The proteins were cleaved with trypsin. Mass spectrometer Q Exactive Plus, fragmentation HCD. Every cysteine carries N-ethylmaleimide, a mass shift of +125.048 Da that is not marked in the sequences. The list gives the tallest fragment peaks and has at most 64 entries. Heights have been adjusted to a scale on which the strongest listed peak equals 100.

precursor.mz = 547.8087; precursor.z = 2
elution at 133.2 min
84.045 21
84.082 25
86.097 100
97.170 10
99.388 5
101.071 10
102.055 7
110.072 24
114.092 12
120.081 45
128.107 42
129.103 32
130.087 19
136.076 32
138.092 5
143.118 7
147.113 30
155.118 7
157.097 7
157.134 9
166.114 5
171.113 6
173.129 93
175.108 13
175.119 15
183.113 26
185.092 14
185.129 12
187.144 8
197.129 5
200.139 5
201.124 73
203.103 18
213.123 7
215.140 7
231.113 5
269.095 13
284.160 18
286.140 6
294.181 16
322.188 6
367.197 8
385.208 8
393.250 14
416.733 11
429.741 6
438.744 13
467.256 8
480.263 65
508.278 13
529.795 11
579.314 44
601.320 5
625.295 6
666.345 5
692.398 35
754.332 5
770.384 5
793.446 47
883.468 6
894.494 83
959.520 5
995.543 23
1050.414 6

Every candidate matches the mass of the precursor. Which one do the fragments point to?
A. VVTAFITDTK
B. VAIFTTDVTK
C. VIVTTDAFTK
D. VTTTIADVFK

Answer: D
The b and y ion matches total 2 for A, 3 for B, 2 for C and 10 for D.

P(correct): 99%
Identified fragments:
mz,ion
84.08,imm(K-NH3)
86.10,imm(L/I)
120.08,imm(F)
129.10,y1-H2O
130.09,y1-NH3
147.11,y1
157.13,int(IA-CO)
173.13,a2
175.11,int(TT-CO)
183.11,b2-H2O
185.09,int(TT-H2O)
185.13,int(IA)
187.14,int(TI-CO)
197.13,int(TI-H2O)
201.12,b2
203.10,int(TT)
215.14,int(TI)
284.16,b3-H2O
286.14,int(ADV)
294.18,y2
385.21,b4-H2O
393.25,y3
438.74,y8-H2O++
508.28,y4
579.31,y5
692.40,y6
793.45,y7
894.49,y8
995.54,y9